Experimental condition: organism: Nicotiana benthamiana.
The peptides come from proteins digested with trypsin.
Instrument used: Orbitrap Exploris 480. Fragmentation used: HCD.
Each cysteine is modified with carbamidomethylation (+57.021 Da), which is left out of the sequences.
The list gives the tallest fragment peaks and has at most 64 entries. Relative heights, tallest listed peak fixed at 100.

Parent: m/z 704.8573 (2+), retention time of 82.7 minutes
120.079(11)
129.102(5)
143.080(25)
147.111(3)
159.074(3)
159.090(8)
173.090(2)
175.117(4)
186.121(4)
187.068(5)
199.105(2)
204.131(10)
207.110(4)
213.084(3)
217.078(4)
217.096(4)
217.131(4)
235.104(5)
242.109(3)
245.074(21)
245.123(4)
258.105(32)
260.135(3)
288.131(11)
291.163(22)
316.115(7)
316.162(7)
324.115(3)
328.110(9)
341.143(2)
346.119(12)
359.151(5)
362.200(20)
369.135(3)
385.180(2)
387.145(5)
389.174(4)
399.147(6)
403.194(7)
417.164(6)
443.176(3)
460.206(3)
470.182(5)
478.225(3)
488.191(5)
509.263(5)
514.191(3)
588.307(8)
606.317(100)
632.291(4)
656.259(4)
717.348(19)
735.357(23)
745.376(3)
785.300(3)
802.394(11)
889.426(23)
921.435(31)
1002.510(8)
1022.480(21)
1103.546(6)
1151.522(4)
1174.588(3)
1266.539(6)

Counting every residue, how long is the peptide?
It contains 13 residues.

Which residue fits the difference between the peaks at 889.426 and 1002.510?
Peak-to-peak difference 113.084; matches leucine or isoleucine (L/I), residue mass 113.084.

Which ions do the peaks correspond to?
175.117 (y1+), 632.291 (y5+), 745.376 (y6+), 802.394 (y7+), 889.426 (y8+), 1002.510 (y9+), 1103.546 (y10+), 1174.588 (y11+), 235.104 (b2+), 217.096 (b2-H2O+), 288.131 (b3-H2O+), 389.174 (b4-H2O+), 207.110 (a2+), 120.079 (imm F)

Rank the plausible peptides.
FSATLSGLQEAER
Probability: 99%
Other candidates: n/a